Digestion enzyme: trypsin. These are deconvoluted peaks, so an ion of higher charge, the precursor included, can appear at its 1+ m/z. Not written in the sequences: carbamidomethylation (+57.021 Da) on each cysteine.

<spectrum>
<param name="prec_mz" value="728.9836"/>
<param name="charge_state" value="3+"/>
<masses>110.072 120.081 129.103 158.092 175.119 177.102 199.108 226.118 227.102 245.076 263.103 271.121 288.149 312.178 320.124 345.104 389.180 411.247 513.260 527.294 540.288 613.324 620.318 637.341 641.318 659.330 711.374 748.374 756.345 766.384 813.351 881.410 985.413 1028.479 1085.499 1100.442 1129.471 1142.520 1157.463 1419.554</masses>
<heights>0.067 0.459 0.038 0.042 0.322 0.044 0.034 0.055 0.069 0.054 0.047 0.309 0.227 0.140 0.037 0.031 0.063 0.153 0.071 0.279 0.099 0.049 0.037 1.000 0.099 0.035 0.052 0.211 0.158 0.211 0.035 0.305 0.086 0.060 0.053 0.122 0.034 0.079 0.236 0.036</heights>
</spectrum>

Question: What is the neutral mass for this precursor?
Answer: The calculation (m/z − 1.00728) × 3 returns 2183.929 Da.

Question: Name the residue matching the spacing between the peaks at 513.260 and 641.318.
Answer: That is a gap of 128.058, so it matches glutamine (Q) (residue mass 128.059).

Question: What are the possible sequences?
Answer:
* MRPQQN[Deamidated]GGDDGFDEPEVHR [near certain]

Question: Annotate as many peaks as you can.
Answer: [(637.341, "y5"), (120.081, "immonium F"), (175.119, "y1"), (271.121, "b2-NH3"), (881.410, "y7"), (1157.463, "b11"), (288.149, "b2"), (748.374, "y6-H2O"), (766.384, "y6"), (756.345, "b6"), (411.247, "y3"), (312.178, "y2"), (1100.442, "b10"), (540.288, "y4"), (641.318, "b5"), (985.413, "b9"), (513.260, "b4"), (227.102, "internal-EP"), (110.072, "immonium H"), (1028.479, "y8"), (226.118, "internal-PQ"), (245.076, "internal-DE"), (1085.499, "y9"), (613.324, "a5"), (263.103, "internal-FD"), (158.092, "y1-NH3"), (320.124, "internal-DGF"), (620.318, "y5-NH3"), (1419.554, "b13"), (1129.471, "a11"), (199.108, "internal-EP-CO"), (345.104, "internal-N[Deamidated]GGD")]

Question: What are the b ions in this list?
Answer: b2, b4, b5, b6, b9, b10, b11 and b13.

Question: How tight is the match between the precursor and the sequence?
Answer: Compared with the calculated m/z (728.9836), the error amounts to 0.0 ppm.